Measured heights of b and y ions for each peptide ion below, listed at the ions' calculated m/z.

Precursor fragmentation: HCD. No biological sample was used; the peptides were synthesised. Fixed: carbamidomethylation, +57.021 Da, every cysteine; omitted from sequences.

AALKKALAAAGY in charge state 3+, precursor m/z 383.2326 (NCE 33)
* 182.081   100 y1
* 143.081   46 b2
* 239.103   25 y2
* 583.393   17 b6
* 696.477   14 b7
* 767.514   10 b8
* 256.166   8 b3
* 384.261   8 b4
* 512.355   7 b5
* 455.298   6 b10 2+
* 348.742   3 b7 2+
* 419.779   1 b9 2+

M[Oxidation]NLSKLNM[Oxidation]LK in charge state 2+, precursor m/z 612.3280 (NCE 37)
* 262.086   100 b2
* 375.170   53 b3
* 849.486   44 y7
* 147.113   37 y1
* 634.359   34 y5
* 521.275   27 y4
* 260.197   19 y2
* 762.454   18 y6
* 962.570   18 y8
* 407.232   15 y3
* 703.381   13 b6
* 538.810   9 y9 2+
* 481.789   7 y8 2+
* 590.297   6 b5
* 817.424   6 b7
* 425.247   5 y7 2+
* 462.202   5 b4
* 1076.613   5 y9
* 409.215   4 b7 2+
* 381.731   3 y6 2+

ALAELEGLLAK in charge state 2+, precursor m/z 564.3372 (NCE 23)
* 943.546   100 y9
* 185.128   91 b2
* 743.466   43 y7
* 630.382   41 y6
* 872.509   37 y8
* 256.166   32 b3
* 472.277   31 y9 2+
* 385.208   27 b4
* 501.340   27 y5
* 528.819   15 y10 2+
* 498.292   15 b5
* 627.335   13 b6
* 218.150   12 y2
* 331.234   11 y3
* 147.113   9 y1
* 797.440   9 b8
* 910.524   4 b9
* 444.318   4 y4
* 684.356   4 b7
* 981.562   3 b10
* 372.237   2 y7 2+
* 436.758   2 y8 2+

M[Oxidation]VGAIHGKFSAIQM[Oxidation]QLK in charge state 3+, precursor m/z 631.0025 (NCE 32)
* 822.948   100 y15 2+
* 702.377   64 y12 2+
* 247.111   36 b2
* 147.113   32 y1
* 934.503   29 y8
* 663.349   28 y5
* 1081.571   28 y9
* 535.291   27 y4
* 625.313   21 b6
* 847.471   20 y7
* 776.433   18 y6
* 375.170   17 b4
* 304.133   16 b3
* 758.919   16 y13 2+
* 1266.688   14 y11
* 260.197   13 y2
* 633.847   13 y11 2+
* 479.252   11 b9 2+
* 794.437   10 y14 2+
* 558.287   8 b11 2+
* 872.482   8 y16 2+
* 810.429   7 b8
* 488.254   7 b5

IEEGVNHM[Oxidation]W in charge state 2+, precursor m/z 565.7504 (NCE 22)
* 888.367   100 y7
* 243.134   84 b2
* 759.324   35 y6
* 1017.409   27 y8
* 603.234   23 y4
* 372.177   15 b3
* 444.687   9 y7 2+
* 509.208   7 y8 2+
* 489.191   6 y3
* 926.404   6 b8
* 528.266   6 b5
* 205.097   5 y1
* 702.303   5 y5
* 352.133   4 y2
* 463.705   4 b8 2+
* 429.198   3 b4
* 779.368   3 b7
* 642.309   1 b6

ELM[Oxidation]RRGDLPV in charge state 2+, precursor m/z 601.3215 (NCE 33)
* 215.139   100 y2
* 437.714   96 b7 2+
* 494.256   9 b8 2+
* 536.800   8 y9 2+
* 328.223   7 y3
* 542.782   5 b9 2+
* 406.741   5 y7 2+
* 656.373   3 y6
* 243.134   3 b2
* 351.689   2 b5 2+

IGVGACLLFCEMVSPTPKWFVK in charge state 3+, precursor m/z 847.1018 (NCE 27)
* 1135.562   100 y19 2+
* 1071.533   78 y17 2+
* 878.433   58 y14 2+
* 934.976   58 y15 2+
* 1089.609   52 y9
* 1002.577   50 y8
* 991.518   41 y16 2+
* 545.308   39 y9 2+
* 1213.607   38 y21 2+
* 1107.051   31 y18 2+
* 171.113   25 b2
* 804.899   20 y13 2+
* 1220.580   20 b11
* 147.113   20 y1
* 804.477   19 y6
* 270.181   17 b3
* 1188.678   16 y10
* 501.792   15 y8 2+
* 784.439   15 b8
* 558.270   14 b6
* 398.240   13 b5
* 671.354   12 b7
* 327.203   12 b4
* 1351.621   11 b12
* 1319.718   10 y11
* 1185.096   9 y20 2+
* 246.181   8 y2
* 660.363   8 y11 2+
* 393.250   8 y3
* 579.329   8 y4
* 594.842   5 y10 2+
* 402.742   5 y6 2+
* 724.884   4 y12 2+
* 197.128   4 y3 2+

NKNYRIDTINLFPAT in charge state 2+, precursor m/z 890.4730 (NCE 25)
* 288.155   100 y3
* 746.899   67 b12 2+
* 1492.791   61 b12
* 673.365   41 b11 2+
* 435.224   19 y4
* 830.944   16 b14 2+
* 616.823   15 b10 2+
* 1345.722   14 b11
* 795.425   9 b13 2+
* 1118.595   7 b9
* 904.464   4 b7
* 1232.638   4 b10
* 662.351   3 y6
* 559.801   2 b9 2+
* 191.103   2 y2
* 676.353   1 b5
* 243.145   1 b2
* 1005.511   1 b8
* 789.437   1 b6
* 548.308   1 y5
* 876.483   1 y8
* 1537.801   1 y13
* 833.452   1 y14 2+
* 1260.695   1 y11
* 1423.758   1 y12
* 357.188   1 b3
* 120.066   1 y1
* 503.259   1 b8 2+